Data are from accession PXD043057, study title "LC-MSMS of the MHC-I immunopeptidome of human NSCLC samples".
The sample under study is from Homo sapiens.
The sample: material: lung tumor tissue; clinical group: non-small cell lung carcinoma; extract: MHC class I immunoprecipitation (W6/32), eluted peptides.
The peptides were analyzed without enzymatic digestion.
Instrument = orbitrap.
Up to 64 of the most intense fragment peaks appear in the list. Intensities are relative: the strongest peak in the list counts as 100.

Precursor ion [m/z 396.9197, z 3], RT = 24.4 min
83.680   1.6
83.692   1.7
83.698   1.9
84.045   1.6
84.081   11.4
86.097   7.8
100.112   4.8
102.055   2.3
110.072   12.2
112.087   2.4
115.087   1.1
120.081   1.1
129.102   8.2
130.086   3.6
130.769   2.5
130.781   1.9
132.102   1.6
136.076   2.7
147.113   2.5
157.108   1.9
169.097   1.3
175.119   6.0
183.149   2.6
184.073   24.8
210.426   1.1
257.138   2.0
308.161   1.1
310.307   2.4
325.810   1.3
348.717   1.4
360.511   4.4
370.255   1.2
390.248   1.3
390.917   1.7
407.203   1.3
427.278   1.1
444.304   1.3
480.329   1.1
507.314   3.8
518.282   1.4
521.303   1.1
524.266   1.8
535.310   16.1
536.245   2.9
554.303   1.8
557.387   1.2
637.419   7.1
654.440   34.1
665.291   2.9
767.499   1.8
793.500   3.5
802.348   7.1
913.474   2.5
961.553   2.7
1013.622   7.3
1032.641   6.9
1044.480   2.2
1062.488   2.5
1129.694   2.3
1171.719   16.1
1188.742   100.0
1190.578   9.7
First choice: RVAAHPILRR [99%]
Elemental formula: C52H93N21O11
Monoisotopic mass: 1187.7363 Da
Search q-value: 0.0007
Taxon: Homo sapiens
Residues the ladder does not order: V2-H5, L8-R9
Fragment assignments: 86.097 imm L/I, 110.072 imm H, 112.087 imm R-17, 120.081 b2-17(2+), 157.108 y1-18, 175.119 y1, 390.917 p-18(3+), 427.278 y3-17, 444.304 y3, 480.329 internal PILR, 507.314 a5, 518.282 b5-17, 535.310 b5, 557.387 y4, 637.419 y5-17, 654.440 y5, 1032.641 y9, 1188.742 p
Probably co-isolated: RSYEEHLEK/3 at m/z 397.53, with 147.113 y1, 407.203 b3, 536.245 b4, 665.291 b5, 802.348 b6, 1044.480 b8